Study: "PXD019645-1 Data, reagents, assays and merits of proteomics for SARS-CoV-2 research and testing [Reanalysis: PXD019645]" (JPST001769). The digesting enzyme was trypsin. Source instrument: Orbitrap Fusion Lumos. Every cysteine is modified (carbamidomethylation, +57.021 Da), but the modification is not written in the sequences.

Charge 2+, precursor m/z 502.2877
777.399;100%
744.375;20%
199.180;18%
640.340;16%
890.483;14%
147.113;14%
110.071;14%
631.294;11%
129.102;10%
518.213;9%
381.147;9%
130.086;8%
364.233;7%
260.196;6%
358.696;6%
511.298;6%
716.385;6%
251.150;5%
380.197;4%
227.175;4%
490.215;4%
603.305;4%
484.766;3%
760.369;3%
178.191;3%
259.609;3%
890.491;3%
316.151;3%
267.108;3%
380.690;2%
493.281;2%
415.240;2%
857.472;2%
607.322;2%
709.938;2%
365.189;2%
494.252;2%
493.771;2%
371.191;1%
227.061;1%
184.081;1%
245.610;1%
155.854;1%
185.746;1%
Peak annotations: 147.113 y1, 260.196 y2, 511.298 y4, 640.340 y5, 777.399 y6, 890.483 y7, 227.175 b2, 364.233 b3, 493.281 b4, 607.322 b5, 744.375 b6, 129.102 y1-H2O, 130.086 y1-NH3, 760.369 y6-NH3, 380.197 y6-H2O++, 380.690 y6-NH3++, 199.180 a2, 716.385 a6, 493.771 precursor-NH3++, 251.150 int(LH), 267.108 int(HE), 518.213 int(HENH), 110.071 imm(H)
Assignment: LLHENHLK, firm, 99%
Chemical formula: C45H74N14O12
Monoisotopic mass: 1002.5611 Da
Share of listed intensity explained: 81%
Backbone bonds with an ion: 7 of 7
Precursor neutral mass: 1002.561 Da